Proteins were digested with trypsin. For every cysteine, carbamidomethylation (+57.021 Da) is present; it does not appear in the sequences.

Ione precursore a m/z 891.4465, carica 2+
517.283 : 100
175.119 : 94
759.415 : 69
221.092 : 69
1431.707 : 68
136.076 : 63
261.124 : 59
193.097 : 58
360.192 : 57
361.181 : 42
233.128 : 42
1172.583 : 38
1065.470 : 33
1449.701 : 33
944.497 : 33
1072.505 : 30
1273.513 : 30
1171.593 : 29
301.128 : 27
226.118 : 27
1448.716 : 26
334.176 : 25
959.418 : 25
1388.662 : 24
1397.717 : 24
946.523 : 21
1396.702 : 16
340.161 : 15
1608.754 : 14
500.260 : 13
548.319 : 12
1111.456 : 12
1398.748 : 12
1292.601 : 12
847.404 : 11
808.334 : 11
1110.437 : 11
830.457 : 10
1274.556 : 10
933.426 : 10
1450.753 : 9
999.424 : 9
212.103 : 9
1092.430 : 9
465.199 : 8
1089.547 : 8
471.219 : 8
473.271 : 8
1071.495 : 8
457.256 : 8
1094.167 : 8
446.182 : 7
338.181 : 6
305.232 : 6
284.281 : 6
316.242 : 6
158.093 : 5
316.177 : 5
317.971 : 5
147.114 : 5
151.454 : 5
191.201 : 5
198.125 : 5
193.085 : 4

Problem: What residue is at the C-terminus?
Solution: R, arginine.

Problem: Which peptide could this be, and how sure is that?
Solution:
- GYIPYVIENTDRGER, 99%

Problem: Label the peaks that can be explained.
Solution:
517.283 y4
175.119 y1
221.092 b2
136.076 imm Y
261.124 internal-PY
193.097 a2
360.192 internal-PYV
361.181 y3
233.128 internal-PY-CO
1072.505 y9-NH3
1448.716 y12
334.176 b3
959.418 y8-NH3
500.260 y4-NH3
847.404 y7
158.093 y1-NH3
Likely co-fragmented peptide: HYYTDQSSQYPQNLNAPNPLYR (3+, m/z 890.42): b2 301.128, y2 338.181, y4 548.319, y6 759.415, y7 830.457, y8 944.497, b10 1273.513